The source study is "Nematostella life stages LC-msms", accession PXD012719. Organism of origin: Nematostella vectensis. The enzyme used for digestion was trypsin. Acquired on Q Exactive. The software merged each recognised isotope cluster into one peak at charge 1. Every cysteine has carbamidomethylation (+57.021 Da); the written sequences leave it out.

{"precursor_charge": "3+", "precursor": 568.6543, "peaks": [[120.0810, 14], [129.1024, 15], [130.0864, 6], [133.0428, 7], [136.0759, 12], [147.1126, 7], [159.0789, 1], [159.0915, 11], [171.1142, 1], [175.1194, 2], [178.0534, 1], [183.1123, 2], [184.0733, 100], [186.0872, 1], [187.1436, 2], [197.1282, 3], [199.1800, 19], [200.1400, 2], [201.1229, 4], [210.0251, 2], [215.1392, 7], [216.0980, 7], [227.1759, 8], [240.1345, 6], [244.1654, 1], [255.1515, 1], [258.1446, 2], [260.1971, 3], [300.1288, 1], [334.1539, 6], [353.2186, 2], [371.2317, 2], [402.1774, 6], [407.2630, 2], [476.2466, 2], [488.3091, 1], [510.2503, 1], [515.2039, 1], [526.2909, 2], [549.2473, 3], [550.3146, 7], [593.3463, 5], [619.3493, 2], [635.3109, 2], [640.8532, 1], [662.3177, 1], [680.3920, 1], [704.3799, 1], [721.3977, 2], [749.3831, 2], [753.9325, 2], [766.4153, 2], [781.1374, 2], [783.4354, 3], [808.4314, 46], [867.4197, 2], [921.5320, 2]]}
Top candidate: LLGTVANNISQWFIK, probability 99%
PTMs: none; Molecular formula: C80H126N20O21; Precursor mass error: +0.3 ppm; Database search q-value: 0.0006; Protein: V-type proton ATPase subunit a (NEMVEDRAFT_v1g234753, A7S1B9); Location: 291-305; Neutral mass: 1702.941 Da; Order not shown by the fragments: G3-N8
Marked peaks:
ion	m/z
F immonium	120.08
y1-H2O+	129.10
y1-NH3+	130.09
y1+	147.11
W immonium	159.09
a2+	199.18
b2+	227.18
internal-GTV-H2O	240.13
internal-GTV	258.14
y2+	260.20
internal-ANN	300.13
internal-LGTV	371.23
internal-SQW	402.18
y3+	407.26
internal-SQWF	549.25
y4+	593.35
y5-NH3+	704.38
y5+	721.40
b8-NH3+	766.42
b8+	783.44
y6+	808.43
y7+	921.53